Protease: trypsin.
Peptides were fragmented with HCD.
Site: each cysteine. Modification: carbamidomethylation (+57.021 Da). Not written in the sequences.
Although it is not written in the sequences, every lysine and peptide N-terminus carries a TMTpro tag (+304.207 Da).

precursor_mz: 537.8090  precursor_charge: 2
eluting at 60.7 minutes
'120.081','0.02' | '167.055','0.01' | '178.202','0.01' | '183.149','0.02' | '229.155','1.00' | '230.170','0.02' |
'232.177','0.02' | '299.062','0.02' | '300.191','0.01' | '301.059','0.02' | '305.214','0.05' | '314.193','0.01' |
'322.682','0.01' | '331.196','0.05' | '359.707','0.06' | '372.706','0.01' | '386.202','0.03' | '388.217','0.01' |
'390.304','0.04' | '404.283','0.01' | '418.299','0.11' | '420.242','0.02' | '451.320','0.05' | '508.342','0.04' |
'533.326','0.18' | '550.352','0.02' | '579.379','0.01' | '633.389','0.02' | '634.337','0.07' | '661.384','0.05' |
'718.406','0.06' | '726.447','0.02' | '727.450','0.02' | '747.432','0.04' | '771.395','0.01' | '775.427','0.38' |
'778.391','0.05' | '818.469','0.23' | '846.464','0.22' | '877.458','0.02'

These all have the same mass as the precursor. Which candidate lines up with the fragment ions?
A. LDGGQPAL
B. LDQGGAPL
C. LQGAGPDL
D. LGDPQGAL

Choice B (LDQGGAPL). Match counts for b and y ions: 4 for A, 8 for B, 1 for C and 2 for D.

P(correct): 99%
What each peak is: 229.155 y(2) | 300.191 y(3) | 305.214 tag ion | 390.304 a(1) | 418.299 b(1) | 533.326 b(2) | 633.389 a(3) | 661.384 b(3) | 718.406 b(4) | 747.432 a(5) | 775.427 b(5) | 818.469 a(6) | 846.464 b(6)